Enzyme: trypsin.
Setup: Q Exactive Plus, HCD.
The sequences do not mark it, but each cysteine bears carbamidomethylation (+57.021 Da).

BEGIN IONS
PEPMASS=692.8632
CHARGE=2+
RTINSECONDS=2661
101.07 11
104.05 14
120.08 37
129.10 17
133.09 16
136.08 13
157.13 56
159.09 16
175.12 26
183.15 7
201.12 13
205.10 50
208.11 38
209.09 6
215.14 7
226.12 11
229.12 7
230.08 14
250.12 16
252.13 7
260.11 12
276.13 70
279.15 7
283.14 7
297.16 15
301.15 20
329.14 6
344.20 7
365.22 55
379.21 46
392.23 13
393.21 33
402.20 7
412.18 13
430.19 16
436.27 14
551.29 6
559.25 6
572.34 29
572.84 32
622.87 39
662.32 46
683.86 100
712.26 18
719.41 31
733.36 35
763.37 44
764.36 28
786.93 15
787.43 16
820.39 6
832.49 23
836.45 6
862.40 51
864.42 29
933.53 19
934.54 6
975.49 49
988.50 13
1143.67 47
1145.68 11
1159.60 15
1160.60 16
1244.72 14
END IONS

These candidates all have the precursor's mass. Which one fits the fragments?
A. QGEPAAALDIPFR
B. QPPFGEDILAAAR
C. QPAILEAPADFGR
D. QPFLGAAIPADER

C

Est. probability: 99%
Marked peaks: 683.86 is precursor-18^2, 862.40 is y8, 975.49 is y9, 662.32 is y6, 379.21 is y3, 208.11 is b2-18, 120.08 is immonium F, 733.36 is y7, 393.21 is b4-17, 175.12 is y1, 1160.60 is y11 iso1, 1159.60 is y11, 297.16 is b3, 988.50 is b10-18, 392.23 is b4-18, 101.07 is a1, 226.12 is b2, 279.15 is b3-18, 209.09 is b2-17